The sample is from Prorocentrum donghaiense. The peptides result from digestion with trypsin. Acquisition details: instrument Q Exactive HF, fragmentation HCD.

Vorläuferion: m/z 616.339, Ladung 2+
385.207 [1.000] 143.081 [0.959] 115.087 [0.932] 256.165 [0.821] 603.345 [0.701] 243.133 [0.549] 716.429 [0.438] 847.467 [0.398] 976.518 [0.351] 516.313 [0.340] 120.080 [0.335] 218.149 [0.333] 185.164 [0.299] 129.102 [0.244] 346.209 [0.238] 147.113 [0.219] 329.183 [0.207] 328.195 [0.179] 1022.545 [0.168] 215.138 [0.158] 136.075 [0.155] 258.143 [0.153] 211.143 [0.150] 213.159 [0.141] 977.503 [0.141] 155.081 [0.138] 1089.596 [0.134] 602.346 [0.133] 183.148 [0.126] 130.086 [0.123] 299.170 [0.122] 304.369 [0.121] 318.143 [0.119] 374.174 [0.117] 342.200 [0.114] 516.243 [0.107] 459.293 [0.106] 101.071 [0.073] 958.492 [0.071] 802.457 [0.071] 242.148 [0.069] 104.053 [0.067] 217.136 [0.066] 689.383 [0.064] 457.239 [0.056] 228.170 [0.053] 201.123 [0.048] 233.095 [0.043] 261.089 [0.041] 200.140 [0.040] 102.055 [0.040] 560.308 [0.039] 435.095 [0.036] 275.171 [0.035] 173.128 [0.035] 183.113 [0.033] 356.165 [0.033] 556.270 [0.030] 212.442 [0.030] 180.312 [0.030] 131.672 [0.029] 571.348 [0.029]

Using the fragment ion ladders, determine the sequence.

The precursor appears at m/z 616.339 with charge 2+; its neutral mass is 1230.663 Da.

y series from the C-terminal end, starting value H2O + H+ (19.018):
y1 147.113: +128.095 = K
y2 218.149: +71.036 = A
y3 346.209: +128.060 = Q
y4 459.293: +113.084 = L/I
y5 516.313: +57.020 = G
y6 603.345: +87.032 = S
y7 716.429: +113.084 = L/I
y8 847.467: +131.038 = M
y9 976.518: +129.051 = E
y10 1089.596: +113.078 = L/I
Taking the last y ion from MH+ leaves 142.07 = possibly A + A

The b series is read from the N-terminus and starts from a proton (1.007):
b ion 143.081: +142.074 = possibly A + A
b ion 256.165: +113.084 = L/I
b ion 385.207: +129.042 = E
b ion 516.243: +131.036 = M

Partial sequence: <142.074>LEMLSGLQAK. Any L could be I.

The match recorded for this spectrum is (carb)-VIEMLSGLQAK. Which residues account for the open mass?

(carb)-V accounts for the 142.074 gap (calc. 142.074).
Total: 1230.664 Da calculated, 1230.663 Da from the precursor.

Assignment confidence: 90%
Explained peaks: {"385.207": "b3", "143.081": "b1", "115.087": "a1", "256.165": "b2", "603.345": "y6", "243.133": "int(IE)", "716.429": "y7", "847.467": "y8", "976.518": "y9", "516.313": "y5", "218.149": "y2", "129.102": "y1-H2O", "346.209": "y3", "147.113": "y1", "329.183": "y3-NH3", "328.195": "y3-H2O", "215.138": "int(IE-CO)", "258.143": "int(LSG)", "1089.596": "y10", "130.086": "y1-NH3", "299.170": "int(GLQ)", "374.174": "int(IEM)", "516.243": "b4", "459.293": "y4", "101.071": "imm Q", "958.492": "y9-H2O", "242.148": "int(LQ)", "104.053": "imm M", "228.170": "a2", "201.123": "y2-NH3", "233.095": "int(EM-CO)", "261.089": "int(EM)", "200.140": "y2-H2O", "102.055": "imm E", "356.165": "int(IEM-H2O)"}